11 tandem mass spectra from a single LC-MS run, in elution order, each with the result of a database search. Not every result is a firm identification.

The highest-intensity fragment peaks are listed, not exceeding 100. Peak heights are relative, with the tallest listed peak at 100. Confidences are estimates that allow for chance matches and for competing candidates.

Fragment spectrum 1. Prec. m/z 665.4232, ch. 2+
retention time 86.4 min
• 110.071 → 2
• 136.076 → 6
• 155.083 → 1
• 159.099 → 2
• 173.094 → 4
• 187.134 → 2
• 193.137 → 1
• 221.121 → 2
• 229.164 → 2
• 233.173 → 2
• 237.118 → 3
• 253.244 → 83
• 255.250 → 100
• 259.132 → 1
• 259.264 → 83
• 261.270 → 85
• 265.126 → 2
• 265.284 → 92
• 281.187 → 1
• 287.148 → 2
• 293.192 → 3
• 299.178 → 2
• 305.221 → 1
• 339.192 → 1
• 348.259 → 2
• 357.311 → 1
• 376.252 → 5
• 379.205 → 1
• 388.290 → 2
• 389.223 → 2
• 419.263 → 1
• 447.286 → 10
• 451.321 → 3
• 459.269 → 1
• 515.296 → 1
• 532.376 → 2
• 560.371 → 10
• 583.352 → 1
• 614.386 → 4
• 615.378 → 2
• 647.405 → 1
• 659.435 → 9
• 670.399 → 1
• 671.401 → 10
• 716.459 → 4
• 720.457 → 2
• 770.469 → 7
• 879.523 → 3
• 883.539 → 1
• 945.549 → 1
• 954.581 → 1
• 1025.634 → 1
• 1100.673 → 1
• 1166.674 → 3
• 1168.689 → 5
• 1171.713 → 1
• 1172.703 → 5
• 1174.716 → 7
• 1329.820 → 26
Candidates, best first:
#1 (tmtpro)-AAIVGYK(tmtpro) [80%]
#2 something else [20%]
Precursor neutral mass: 1328.832 Da
Ion assignments: {"y3": 671.40, "b2": 447.29, "b3": 560.37, "b4": 659.44, "y4": 770.47, "imm. Y": 136.08, "b1": 376.25, "b5": 716.46, "y2": 614.39, "y1": 451.32, "b6": 879.52, "a1": 348.26, "a3": 532.38, "y6": 954.58}

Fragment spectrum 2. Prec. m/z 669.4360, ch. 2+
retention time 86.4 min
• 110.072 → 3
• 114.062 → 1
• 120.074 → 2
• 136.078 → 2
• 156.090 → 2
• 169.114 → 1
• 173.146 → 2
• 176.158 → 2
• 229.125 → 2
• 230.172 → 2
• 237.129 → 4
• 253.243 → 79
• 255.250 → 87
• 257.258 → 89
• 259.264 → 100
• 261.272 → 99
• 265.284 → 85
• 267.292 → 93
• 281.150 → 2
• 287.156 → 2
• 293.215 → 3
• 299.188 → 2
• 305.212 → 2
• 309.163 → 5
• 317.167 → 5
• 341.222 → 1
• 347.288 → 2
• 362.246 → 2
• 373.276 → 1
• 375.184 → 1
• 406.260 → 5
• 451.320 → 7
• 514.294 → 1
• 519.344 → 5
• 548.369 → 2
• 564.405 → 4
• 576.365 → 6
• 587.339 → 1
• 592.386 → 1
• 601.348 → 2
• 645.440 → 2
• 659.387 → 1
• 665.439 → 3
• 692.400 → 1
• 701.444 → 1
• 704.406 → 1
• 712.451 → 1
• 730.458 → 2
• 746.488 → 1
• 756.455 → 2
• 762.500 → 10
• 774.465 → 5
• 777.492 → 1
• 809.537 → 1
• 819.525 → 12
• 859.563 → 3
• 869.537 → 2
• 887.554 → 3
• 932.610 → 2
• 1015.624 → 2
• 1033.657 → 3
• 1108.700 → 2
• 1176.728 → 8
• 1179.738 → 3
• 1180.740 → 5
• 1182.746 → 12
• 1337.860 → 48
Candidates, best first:
#1 (tmtpro)-TLGPTIK(tmtpro) [85%]
#2 something else [15%]
Modified residues: a TMTpro tag on the N-terminus and a TMTpro tag on K7
Formula: C49[13C]14H110N10[15N]4O16
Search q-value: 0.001
Precursor neutral mass: 1336.857 Da
Termini: one end was not made by the enzyme
Ion assignments: {"parent": 1337.86, "y5": 819.53, "y4": 762.50, "y1": 451.32, "b3": 576.37, "b5": 774.47, "b2": 519.34, "b1": 406.26, "y2": 564.41, "b6": 887.55, "y3": 665.44, "y6": 932.61, "b6-H2O": 869.54, "whole tag": 305.21, "b5-H2O": 756.46, "a3": 548.37}

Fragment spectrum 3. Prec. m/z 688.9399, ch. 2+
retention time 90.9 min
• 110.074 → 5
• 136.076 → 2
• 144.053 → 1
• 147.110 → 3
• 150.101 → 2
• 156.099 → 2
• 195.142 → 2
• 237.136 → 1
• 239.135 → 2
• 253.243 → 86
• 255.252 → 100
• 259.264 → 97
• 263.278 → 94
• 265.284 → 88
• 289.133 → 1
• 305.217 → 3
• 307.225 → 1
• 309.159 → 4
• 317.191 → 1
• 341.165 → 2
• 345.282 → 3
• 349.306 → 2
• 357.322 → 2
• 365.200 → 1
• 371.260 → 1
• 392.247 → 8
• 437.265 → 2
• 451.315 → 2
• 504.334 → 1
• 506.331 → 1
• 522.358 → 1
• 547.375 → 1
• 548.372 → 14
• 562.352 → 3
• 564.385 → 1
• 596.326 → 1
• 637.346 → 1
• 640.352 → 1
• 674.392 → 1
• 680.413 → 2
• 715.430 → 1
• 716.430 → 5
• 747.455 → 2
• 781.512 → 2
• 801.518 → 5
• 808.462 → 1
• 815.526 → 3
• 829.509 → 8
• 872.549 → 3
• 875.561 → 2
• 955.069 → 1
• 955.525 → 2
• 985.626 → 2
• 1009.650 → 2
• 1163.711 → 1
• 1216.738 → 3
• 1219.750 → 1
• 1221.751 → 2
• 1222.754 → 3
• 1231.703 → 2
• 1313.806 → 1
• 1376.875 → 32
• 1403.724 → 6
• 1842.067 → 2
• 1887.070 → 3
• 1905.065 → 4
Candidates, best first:
#1 (tmtpro)-SIGPGLPK(tmtpro) [80%]
#2 something else [20%]
Precursor neutral mass: 1375.865 Da
Ion assignments: {"parent": 1376.88, "y2": 548.37, "b6": 829.51, "b1": 392.25, "b5": 716.43, "a6": 801.52, "y6": 872.55, "b3": 562.35, "y5": 815.53, "y1": 451.32, "y7": 985.63}

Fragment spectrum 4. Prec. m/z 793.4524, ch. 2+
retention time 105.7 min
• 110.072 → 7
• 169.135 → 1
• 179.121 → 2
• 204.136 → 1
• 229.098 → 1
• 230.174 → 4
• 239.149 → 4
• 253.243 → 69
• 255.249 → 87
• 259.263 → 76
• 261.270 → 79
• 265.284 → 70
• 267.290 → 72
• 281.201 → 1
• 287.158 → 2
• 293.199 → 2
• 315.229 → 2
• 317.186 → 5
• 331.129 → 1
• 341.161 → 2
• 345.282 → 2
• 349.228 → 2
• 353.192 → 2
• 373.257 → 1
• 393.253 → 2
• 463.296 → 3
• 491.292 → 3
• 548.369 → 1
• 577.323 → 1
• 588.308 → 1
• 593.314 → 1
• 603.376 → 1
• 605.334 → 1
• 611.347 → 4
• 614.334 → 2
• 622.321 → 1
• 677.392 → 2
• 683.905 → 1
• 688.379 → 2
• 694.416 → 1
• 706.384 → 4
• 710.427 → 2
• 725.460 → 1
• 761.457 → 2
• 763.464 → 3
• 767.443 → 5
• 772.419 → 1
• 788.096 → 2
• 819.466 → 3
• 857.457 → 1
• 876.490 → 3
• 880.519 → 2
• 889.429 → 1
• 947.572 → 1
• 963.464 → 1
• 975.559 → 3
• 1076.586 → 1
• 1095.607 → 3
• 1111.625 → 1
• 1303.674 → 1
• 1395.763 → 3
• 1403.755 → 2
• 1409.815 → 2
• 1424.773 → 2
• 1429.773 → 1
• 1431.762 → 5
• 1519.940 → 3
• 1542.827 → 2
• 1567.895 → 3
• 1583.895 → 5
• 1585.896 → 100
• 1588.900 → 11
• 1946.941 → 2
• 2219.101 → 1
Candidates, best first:
#1 (tmtpro)-WNTLGVC(cam)K(tmtpro) [80%]
#2 something else [20%]
Precursor neutral mass: 1584.890 Da
Ion assignments: {"parent": 1585.90, "y4": 767.44, "y2": 611.35, "b3": 706.38, "y7": 1095.61, "b4": 819.47, "b5": 876.49, "b6": 975.56, "a1": 463.30, "b1": 491.29, "y5": 880.52, "y3": 710.43, "b3-H2O": 688.38, "b2": 605.33, "b2-NH3": 588.31}

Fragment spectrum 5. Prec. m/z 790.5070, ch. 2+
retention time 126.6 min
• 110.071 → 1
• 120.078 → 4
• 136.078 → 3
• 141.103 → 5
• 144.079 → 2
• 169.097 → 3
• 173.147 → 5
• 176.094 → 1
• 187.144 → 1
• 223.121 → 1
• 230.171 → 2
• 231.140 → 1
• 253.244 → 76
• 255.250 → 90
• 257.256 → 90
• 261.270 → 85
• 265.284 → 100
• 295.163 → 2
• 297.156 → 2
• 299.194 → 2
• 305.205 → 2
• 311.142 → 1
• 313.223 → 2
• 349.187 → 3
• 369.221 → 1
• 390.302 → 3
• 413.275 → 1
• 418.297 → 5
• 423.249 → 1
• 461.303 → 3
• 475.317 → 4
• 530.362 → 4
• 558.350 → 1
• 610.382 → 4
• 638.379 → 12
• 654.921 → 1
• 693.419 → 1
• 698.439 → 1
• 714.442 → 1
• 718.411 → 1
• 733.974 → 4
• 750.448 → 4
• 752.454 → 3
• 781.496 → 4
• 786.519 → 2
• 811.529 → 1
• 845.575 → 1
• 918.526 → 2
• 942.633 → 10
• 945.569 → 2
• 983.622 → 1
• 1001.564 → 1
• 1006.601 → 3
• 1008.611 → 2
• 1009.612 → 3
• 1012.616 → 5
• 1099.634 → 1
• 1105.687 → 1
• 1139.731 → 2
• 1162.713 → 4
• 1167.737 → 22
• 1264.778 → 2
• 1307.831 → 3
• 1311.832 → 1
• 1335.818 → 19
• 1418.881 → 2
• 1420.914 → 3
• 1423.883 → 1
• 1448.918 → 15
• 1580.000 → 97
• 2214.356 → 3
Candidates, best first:
#1 (tmtpro)-IGYPK(tmtpro)PALL [90%]
Modified residues: a TMTpro tag on the N-terminus and a TMTpro tag on K5
Formula: C64[13C]14H128N12[15N]4O17
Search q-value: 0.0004
Organism: Cricetulus griseus
Precursor neutral mass: 1578.999 Da
Termini: one end was not made by the enzyme
Ion assignments: {"parent": 1580.00, "b5": 1167.74, "b7": 1335.82, "b8": 1448.92, "b3": 638.38, "y6": 942.63, "b1": 418.30, "a3": 610.38, "b2": 475.32, "y8": 1162.71, "parent-H2O++": 781.50, "a1": 390.30, "a8": 1420.91, "a7": 1307.83, "imm. Y": 136.08, "b6": 1264.78, "y4": 413.28, "y7": 1105.69, "y5": 845.58}

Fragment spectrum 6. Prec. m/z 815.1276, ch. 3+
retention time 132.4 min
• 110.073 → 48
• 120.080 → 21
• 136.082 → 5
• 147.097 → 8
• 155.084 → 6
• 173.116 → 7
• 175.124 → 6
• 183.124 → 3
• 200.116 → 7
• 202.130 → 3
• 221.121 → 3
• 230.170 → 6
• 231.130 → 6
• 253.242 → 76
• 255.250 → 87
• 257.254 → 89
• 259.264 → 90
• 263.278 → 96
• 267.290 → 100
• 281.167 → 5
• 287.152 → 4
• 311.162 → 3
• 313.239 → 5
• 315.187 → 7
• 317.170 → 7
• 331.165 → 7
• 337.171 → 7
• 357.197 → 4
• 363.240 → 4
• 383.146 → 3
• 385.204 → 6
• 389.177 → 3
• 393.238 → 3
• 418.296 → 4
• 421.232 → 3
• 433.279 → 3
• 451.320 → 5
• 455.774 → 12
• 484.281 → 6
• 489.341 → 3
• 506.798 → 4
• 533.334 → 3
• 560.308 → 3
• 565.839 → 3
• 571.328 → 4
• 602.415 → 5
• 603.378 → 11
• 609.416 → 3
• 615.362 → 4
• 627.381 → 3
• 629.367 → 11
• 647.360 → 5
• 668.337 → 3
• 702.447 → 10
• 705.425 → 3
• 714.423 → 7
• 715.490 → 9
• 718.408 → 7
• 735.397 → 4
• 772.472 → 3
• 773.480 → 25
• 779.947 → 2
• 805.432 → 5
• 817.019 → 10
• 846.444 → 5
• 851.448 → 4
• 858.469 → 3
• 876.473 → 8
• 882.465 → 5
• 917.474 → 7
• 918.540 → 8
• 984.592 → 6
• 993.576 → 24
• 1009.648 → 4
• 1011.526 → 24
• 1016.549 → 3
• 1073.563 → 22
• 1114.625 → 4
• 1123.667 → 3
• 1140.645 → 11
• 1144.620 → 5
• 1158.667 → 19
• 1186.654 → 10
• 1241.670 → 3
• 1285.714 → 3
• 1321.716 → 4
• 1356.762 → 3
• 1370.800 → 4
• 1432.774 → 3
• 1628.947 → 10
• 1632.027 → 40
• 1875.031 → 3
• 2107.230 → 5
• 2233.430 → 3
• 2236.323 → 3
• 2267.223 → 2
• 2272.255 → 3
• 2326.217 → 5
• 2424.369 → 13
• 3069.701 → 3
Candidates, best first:
#1 (tmtpro)-IANVAHTFVIGVAQGTQVTGR [99%]
Modified residues: a TMTpro tag on the N-terminus
Formula: C102[13C]7H180N30[15N]2O31
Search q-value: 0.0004
Organism: Cricetulus griseus
Precursor neutral mass: 2442.361 Da
Termini: one end was not made by the enzyme
Ion assignments: {"imm. H": 110.07, "b5": 773.48, "b7-H2O": 993.58, "y11": 1073.56, "imm. F": 120.08, "b8": 1158.67, "b6++": 455.77, "b8-H2O": 1140.65, "b9++": 629.37, "b3": 603.38, "b4": 702.45, "y12": 1186.65, "y9": 917.47, "b11++": 714.42, "y8": 846.44, "b10": 1370.80, "b8-NH3++": 571.33, "b1": 418.30, "b2": 489.34, "y5": 560.31, "y13": 1285.71, "y14": 1432.77, "b11-H2O++": 705.43, "y10": 1016.55}

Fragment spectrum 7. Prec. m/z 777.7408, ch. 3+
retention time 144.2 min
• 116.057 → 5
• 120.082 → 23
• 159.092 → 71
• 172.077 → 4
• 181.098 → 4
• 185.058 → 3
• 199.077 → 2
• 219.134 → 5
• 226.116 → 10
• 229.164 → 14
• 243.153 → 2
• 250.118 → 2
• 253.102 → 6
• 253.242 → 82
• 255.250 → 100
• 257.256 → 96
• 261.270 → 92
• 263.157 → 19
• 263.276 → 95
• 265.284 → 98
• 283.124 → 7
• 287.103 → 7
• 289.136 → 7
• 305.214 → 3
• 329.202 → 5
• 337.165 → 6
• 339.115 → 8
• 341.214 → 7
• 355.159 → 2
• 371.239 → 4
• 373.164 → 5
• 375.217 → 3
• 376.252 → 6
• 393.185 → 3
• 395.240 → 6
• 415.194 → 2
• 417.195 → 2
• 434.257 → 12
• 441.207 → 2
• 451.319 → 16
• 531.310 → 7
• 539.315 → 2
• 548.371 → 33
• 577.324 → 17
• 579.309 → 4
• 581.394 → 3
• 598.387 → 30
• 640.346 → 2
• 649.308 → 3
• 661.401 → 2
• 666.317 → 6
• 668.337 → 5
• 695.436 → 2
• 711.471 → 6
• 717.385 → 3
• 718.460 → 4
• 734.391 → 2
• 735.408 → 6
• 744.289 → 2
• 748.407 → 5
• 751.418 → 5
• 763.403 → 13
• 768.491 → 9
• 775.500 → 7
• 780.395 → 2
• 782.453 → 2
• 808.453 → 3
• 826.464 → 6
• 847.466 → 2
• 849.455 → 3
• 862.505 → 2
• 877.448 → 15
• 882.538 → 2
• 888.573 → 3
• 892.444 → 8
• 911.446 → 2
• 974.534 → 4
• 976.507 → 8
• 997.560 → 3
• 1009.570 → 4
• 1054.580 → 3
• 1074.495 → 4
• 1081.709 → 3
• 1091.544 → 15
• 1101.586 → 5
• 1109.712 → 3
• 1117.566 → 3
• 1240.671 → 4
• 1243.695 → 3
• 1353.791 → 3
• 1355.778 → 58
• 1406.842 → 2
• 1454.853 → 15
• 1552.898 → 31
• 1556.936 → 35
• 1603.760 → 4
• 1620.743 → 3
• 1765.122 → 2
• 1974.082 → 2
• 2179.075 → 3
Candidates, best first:
#1 (tmtpro)-ANSWNVDWGDNGLFK(tmtpro) [99%]
Modified residues: a TMTpro tag on the N-terminus and a TMTpro tag on K15
Formula: C94[13C]14H157N23[15N]4O30
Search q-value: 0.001
Organism: Cricetulus griseus
Precursor neutral mass: 2330.201 Da
Termini: one end was not made by the enzyme
Ion assignments: {"imm. W": 159.09, "y2": 598.39, "imm. F": 120.08, "b3": 577.32, "y1": 451.32, "b7": 1091.54, "b5": 877.45, "b4": 763.40, "y4": 768.49, "b6": 976.51, "b1": 376.25, "a4": 735.41, "y3": 711.47, "y8": 1240.67, "whole tag": 305.21, "a5": 849.46, "b12": 1620.74, "y6": 997.56, "y7": 1054.58, "y5": 882.54}

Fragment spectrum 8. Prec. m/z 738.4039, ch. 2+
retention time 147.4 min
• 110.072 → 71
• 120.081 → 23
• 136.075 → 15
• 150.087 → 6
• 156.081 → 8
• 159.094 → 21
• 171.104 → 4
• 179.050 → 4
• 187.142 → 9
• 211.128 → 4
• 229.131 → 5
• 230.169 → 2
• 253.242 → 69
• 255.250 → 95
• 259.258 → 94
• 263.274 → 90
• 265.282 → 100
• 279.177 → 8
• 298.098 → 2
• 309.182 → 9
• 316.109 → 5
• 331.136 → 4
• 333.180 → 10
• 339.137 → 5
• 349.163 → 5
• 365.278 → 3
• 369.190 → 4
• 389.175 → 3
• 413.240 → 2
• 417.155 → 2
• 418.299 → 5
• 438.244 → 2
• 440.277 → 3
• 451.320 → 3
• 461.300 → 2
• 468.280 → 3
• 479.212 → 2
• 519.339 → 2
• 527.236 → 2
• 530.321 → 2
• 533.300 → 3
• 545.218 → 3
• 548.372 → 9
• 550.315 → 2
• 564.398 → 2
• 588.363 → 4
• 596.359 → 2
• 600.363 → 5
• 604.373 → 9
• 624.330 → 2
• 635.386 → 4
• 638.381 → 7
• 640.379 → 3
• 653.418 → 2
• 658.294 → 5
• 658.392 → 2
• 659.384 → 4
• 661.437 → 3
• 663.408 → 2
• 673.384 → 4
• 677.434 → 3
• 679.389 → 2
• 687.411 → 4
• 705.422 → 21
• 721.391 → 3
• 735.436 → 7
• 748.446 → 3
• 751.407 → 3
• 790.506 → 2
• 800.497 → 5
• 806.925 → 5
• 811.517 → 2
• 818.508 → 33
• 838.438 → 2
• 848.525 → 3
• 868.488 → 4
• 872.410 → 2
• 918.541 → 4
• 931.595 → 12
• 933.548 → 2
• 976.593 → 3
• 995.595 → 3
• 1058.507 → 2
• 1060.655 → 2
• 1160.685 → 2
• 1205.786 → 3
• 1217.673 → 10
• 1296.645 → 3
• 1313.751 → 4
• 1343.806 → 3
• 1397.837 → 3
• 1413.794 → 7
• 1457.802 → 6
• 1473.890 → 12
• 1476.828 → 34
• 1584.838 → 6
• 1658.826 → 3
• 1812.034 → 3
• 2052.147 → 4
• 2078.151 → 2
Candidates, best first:
#1 (tmtpro)-LWTLLQTHC(cam) [95%]
Modified residues: a TMTpro tag on the N-terminus and carbamidomethylation on C9
Formula: C61[13C]7H107N15[15N]2O17S
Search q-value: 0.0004
Precursor neutral mass: 1474.793 Da
Termini: one end was not made by the enzyme
Ion assignments: {"imm. H": 110.07, "b4": 818.51, "imm. W": 159.09, "b3": 705.42, "b5": 931.60, "b2": 604.37, "b1": 418.30, "y2": 316.11, "y5": 658.29, "b4-H2O": 800.50, "y1": 179.05, "b3-H2O": 687.41, "y4": 545.22, "a3": 677.43, "b8-H2O++": 640.38, "y3": 417.16, "b7": 1160.69, "y8": 1058.51, "y2-H2O": 298.10}

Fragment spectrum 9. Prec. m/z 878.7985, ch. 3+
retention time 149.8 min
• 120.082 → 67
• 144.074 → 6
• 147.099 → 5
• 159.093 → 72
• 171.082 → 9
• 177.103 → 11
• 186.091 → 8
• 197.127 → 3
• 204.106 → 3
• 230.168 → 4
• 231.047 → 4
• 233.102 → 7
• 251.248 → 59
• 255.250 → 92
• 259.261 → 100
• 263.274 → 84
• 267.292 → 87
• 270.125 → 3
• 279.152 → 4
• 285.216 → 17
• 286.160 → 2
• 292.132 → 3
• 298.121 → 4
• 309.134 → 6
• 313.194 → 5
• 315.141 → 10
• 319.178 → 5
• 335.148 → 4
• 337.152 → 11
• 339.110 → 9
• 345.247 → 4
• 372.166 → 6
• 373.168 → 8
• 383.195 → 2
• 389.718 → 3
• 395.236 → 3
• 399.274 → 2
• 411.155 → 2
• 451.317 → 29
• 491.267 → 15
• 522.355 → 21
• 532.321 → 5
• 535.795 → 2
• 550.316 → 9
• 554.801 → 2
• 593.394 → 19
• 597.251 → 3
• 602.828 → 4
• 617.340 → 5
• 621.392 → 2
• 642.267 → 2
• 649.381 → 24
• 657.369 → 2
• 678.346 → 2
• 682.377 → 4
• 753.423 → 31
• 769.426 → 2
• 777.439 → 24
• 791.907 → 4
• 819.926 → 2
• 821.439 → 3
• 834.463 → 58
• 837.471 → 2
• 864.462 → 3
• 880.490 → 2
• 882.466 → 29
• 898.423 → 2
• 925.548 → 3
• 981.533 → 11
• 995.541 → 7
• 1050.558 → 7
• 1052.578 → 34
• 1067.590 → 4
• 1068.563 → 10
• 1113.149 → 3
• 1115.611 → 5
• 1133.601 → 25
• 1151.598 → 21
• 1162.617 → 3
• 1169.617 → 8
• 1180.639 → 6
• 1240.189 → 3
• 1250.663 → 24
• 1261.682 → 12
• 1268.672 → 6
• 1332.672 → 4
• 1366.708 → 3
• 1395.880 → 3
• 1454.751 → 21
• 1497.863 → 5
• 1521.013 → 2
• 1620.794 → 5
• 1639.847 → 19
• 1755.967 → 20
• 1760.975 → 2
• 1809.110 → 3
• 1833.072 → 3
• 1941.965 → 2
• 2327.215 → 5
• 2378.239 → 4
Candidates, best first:
#1 (tmtpro)-ASSVQGFSTVWQGLEC(cam)AAK(tmtpro) [99%]
Modified residues: a TMTpro tag on the N-terminus, carbamidomethylation on C16 and a TMTpro tag on K19
Formula: C104[13C]14H186N26[15N]4O35S
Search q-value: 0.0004
Precursor neutral mass: 2633.374 Da
Termini: one end was not made by the enzyme
Ion assignments: {"imm. W": 159.09, "imm. F": 120.08, "b6": 834.46, "y7": 1052.58, "y4": 753.42, "y5": 882.47, "y1": 451.32, "b10-H2O": 1250.66, "b5": 777.44, "b4": 649.38, "b9-H2O": 1151.60, "y2": 522.36, "b11": 1454.75, "y3": 593.39, "b13": 1639.85, "b7": 981.53, "b8": 1068.56, "b3": 550.32, "b9": 1169.62, "y6": 995.54, "b8-H2O": 1050.56, "y8": 1180.64, "b10": 1268.67, "internal WQG": 372.17, "y5-H2O": 864.46, "y8-H2O": 1162.62, "y9": 1366.71, "a4": 621.39}

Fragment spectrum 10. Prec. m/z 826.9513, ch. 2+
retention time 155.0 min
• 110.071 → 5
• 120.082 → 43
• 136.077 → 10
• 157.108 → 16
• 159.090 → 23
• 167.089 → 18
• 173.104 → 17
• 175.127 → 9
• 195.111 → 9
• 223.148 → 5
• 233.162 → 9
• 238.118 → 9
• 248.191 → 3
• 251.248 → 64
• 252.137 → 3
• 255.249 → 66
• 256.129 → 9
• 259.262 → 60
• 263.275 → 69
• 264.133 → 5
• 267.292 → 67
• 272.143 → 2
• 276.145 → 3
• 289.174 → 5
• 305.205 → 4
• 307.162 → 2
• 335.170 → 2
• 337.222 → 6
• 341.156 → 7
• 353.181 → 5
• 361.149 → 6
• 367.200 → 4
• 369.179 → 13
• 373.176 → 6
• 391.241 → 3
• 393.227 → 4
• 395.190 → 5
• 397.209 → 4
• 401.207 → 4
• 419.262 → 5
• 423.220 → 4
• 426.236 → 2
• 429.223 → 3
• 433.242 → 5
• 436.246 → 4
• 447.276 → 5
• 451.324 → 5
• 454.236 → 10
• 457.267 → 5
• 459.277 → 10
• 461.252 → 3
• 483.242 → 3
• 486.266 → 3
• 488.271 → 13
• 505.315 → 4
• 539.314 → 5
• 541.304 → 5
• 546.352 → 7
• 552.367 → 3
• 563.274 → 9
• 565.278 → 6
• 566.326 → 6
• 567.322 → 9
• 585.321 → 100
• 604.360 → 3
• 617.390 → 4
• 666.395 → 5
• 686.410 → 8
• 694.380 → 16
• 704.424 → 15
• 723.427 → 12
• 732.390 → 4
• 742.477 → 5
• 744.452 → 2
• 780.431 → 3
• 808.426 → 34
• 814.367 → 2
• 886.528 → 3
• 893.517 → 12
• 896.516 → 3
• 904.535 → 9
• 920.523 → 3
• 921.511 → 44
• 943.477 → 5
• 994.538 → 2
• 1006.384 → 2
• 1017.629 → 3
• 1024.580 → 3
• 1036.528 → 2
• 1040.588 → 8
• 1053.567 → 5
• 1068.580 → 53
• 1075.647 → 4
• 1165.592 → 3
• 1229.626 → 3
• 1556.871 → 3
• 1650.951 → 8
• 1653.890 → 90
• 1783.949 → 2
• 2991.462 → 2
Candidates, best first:
#1 (tmtpro)-NFQNIFPPSATL [99%]
Modified residues: a TMTpro tag on the N-terminus
Formula: C71[13C]7H118N16[15N]2O21
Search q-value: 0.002
Precursor neutral mass: 1651.888 Da
Termini: one end was not made by the enzyme
Ion assignments: {"y6": 585.32, "b6": 1068.58, "b5": 921.51, "imm. F": 120.08, "b4": 808.43, "b3": 694.38, "y5": 488.27, "a5": 893.52, "internal PSA-H2O": 238.12, "internal PSA": 256.13, "a6": 1040.59, "b2": 566.33, "a3": 666.40, "internal PPSA": 353.18, "y7": 732.39, "a4": 780.43}

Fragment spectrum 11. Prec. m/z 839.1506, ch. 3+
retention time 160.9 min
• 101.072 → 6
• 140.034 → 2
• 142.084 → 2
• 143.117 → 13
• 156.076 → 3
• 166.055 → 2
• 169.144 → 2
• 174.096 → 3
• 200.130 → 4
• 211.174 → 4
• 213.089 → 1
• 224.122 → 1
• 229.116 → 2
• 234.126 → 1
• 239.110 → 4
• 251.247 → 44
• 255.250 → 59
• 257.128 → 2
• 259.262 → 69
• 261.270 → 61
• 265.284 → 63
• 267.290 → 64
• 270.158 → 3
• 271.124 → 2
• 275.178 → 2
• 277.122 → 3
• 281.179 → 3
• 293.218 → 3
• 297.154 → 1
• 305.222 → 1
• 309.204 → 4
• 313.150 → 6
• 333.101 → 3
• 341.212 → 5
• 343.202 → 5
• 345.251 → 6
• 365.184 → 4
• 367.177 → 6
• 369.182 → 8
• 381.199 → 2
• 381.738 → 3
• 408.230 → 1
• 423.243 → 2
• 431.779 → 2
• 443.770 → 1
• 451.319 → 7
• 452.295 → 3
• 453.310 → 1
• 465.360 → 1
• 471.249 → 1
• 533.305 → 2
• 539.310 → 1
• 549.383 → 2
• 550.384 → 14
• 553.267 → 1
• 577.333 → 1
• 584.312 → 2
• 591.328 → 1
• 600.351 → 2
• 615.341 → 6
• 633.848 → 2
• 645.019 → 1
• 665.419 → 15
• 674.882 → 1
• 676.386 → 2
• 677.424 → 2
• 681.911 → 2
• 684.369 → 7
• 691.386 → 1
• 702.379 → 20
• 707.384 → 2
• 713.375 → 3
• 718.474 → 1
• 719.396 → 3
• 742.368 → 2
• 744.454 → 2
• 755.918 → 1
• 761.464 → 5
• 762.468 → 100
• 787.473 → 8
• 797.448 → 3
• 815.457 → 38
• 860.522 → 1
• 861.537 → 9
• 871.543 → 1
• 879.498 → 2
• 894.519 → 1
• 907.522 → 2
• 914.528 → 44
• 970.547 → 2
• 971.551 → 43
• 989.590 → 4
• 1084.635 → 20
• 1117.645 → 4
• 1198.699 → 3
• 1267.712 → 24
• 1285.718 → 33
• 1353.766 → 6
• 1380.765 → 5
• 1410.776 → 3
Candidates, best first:
#1 (tmtpro)-FYSIVGLNSLGAQVPDVK(tmtpro) [99%]
Modified residues: a TMTpro tag on the N-terminus and a TMTpro tag on K18
Formula: C104[13C]14H189N23[15N]4O32
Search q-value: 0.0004
Precursor neutral mass: 2514.430 Da
Termini: one end was not made by the enzyme
Ion assignments: {"y4": 762.47, "b5": 914.53, "b6": 971.55, "b4": 815.46, "b9": 1285.72, "b9-H2O": 1267.71, "b3": 702.38, "b7": 1084.64, "y3": 665.42, "y2": 550.38, "y5": 861.54, "b3-H2O": 684.37, "y1": 451.32, "b2": 615.34, "imm. Q": 101.07, "b10-H2O": 1380.77, "y6": 989.59, "y8": 1117.65, "y4++": 381.74, "b8": 1198.70, "b4-H2O": 797.45, "y4-H2O": 744.45, "y15++": 907.52, "internal PD": 213.09}

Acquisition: Origin (species): Cricetulus griseus. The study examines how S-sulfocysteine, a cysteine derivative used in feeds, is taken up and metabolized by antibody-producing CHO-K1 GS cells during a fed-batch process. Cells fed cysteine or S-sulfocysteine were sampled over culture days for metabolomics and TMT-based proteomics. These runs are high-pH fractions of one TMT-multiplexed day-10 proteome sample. The sample: run type: fraction series; strain: CHO-K1 GS; material: cells; extract: tryptic peptides, high pH reversed-phase fraction; fraction: fraction 4. Digested with trypsin. For these measurements the instrument was timsTOF Pro.